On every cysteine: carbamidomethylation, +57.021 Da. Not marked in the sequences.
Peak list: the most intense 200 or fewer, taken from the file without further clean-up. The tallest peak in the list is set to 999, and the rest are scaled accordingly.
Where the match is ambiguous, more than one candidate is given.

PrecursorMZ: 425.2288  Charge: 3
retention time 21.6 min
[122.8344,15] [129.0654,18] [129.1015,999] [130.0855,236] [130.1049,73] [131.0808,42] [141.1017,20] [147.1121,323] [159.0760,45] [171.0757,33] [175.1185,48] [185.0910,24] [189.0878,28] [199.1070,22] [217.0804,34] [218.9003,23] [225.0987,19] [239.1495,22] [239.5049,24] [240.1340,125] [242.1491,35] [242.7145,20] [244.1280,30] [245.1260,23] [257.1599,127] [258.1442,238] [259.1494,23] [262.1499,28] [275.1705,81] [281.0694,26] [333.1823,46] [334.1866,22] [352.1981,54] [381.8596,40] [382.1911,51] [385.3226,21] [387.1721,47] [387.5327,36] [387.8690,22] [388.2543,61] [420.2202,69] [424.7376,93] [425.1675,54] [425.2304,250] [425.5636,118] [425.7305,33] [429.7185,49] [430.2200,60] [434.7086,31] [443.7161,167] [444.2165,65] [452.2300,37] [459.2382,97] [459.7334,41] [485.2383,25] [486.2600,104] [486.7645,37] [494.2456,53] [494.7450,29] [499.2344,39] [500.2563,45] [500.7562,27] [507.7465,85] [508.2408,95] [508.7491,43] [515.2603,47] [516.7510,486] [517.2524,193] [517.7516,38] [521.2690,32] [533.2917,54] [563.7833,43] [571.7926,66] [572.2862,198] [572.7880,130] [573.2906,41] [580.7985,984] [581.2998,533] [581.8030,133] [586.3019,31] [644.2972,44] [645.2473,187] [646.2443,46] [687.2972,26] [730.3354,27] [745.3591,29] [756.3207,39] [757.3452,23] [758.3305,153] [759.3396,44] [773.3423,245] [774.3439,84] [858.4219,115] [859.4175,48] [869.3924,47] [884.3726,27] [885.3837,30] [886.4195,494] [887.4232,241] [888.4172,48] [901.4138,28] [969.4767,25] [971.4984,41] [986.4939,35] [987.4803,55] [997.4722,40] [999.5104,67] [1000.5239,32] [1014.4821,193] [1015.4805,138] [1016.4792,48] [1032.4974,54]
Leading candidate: IKDRDEEIQK (prob. 0.99)
Modifications: none | Molecular formula: C53H92N16O20 | Calculated monoisotopic mass: 1272.6674 Da | Precursor error: -2.2 ppm | Matched intensity: 69% | Bonds covered: 7 of 9 | Protein: Golgin subfamily A member 5 (GOLGA5, Q8TBA6) | Location: 560-569
Peak assignments: 129.1015 [y1-H2O] | 580.7985 [y9 2+] | 581.2998 [y9 2+ iso1] | 886.4195 [b7] | 516.7510 [y8 2+] | 147.1121 [y1] | 425.2304 [precursor 3+] | 887.4232 [b7 iso1] | 258.1442 [y2-NH3] | 130.0855 [y1-NH3] | 572.2862 [y9-NH3 2+] | 1014.4821 [y8-H2O] | 517.2524 [y8 2+ iso1] | 443.7161 [b7 2+] | 1015.4805 [y8-H2O iso1] | 581.8030 [y9 2+ iso2] | 572.7880 [y9-NH3 2+ iso1] | 257.1599 [b4 2+] | 425.5636 [precursor 3+ iso1] | 459.2382 [y7 2+] | 508.2408 [y8-NH3 2+] | 507.7465 [y8-H2O 2+] | 275.1705 [y2] | 130.1049 [y1-H2O iso1] | 999.5104 [b8] | 571.7926 [y9-H2O 2+] | 444.2165 [b7 2+ iso1] | 388.2543 [y3] | 1032.4974 [y8] | 1016.4792 [y8-H2O iso2] | 869.3924 [b7-NH3] | 500.2563 [b8 2+] | 573.2906 [y9-NH3 2+ iso2] | 517.7516 [y8 2+ iso2] | 387.5327 [y9 3+] | 242.1491 [int. IQ] | 434.7086 [b7-H2O 2+] | 244.1280 [int. KD] | 500.7562 [b8 2+ iso1] | 259.1494 [y2-NH3 iso1] | 387.8690 [y9 3+ iso1]

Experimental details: The sample is from Homo sapiens. Sample conditions: material: retinal pigment epithelium, organelle-enriched fraction; clinical group: no AMD (Minnesota Grading System stage 1). Peptides were produced with trypsin as the protease. Data were collected on Orbitrap Fusion Lumos.